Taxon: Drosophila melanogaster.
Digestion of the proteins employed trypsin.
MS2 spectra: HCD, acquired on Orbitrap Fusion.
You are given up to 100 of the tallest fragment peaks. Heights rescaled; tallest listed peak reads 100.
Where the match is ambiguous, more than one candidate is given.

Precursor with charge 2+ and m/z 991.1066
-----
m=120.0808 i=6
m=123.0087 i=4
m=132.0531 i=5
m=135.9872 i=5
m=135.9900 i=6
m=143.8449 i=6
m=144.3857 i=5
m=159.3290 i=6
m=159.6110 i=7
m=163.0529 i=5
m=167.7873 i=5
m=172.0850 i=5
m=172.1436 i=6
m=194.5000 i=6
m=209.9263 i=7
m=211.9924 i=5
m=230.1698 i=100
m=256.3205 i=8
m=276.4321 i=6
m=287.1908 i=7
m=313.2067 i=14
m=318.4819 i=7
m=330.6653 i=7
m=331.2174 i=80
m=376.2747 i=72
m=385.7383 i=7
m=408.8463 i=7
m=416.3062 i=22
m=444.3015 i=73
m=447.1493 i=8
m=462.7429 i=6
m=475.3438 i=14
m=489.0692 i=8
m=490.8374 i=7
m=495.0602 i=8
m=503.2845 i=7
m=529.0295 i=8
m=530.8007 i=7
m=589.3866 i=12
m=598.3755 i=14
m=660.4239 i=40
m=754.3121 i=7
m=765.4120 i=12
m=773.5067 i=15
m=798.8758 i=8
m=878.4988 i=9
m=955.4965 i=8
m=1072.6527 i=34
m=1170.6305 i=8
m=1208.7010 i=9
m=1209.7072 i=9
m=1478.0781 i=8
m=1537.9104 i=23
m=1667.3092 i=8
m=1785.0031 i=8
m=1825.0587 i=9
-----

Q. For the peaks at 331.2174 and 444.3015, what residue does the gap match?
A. Observed difference: 113.0841. Matching residue: leucine or isoleucine (L/I). Residue mass: 113.0841.

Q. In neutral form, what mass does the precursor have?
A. First m/z − 1.00728, then × 2: 1980.199 Da.

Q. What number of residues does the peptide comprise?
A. It contains 15 residues.

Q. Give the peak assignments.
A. y1 376.27; y2 475.34; y3 589.39; y4 660.42; y5 773.51; y8 1072.65; y13 1537.91; b1 331.22; b2 444.30; b4 598.38; b10 1208.70; a2 416.31; whole tag 230.17; b10 13C 1209.71

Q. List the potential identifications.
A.
  [TMT6plex]-TLPGPTIGELIANVK[TMT6plex], probability 0.99

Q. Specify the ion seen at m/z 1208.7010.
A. Peak at m/z 1208.7010, assigned b10: the first 10 residues (TLPGPTIGEL), charge 1+.